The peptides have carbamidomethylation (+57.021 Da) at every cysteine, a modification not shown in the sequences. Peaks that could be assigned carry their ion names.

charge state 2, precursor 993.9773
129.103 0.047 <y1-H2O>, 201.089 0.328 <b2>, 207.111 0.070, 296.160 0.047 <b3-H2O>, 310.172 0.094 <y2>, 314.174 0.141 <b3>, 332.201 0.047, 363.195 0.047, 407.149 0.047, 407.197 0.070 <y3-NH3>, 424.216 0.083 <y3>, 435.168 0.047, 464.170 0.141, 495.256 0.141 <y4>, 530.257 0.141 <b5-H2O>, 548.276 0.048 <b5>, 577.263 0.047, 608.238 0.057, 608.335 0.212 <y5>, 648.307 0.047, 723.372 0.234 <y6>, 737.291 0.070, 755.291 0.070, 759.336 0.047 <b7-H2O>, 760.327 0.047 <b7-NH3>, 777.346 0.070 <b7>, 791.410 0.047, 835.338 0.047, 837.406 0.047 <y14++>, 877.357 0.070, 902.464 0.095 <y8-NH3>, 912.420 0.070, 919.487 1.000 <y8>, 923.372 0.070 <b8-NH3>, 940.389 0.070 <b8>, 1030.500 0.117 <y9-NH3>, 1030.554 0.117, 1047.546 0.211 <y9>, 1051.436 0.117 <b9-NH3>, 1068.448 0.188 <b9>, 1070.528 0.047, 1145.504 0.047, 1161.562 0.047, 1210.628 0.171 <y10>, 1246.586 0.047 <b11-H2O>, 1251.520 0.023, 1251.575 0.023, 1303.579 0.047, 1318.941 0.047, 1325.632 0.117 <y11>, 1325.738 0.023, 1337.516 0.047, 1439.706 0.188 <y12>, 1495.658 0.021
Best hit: EAIFSNDYQPVDLANYK
Confidence: 99%
Modified residues: none | Error: +1.5 ppm | Matched intensity: 75% | Bonds covered: 12 of 16 | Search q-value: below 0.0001 | Order not shown by the fragments: E1-A2, F4-S5, P10-V11, Y16-K17

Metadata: Conditions of this sample: organism: Schwanniomyces etchellsii; strain: CECT 11406; material: yeast cells. Proteolytic enzyme: trypsin. Which instrument? TripleTOF 6600+.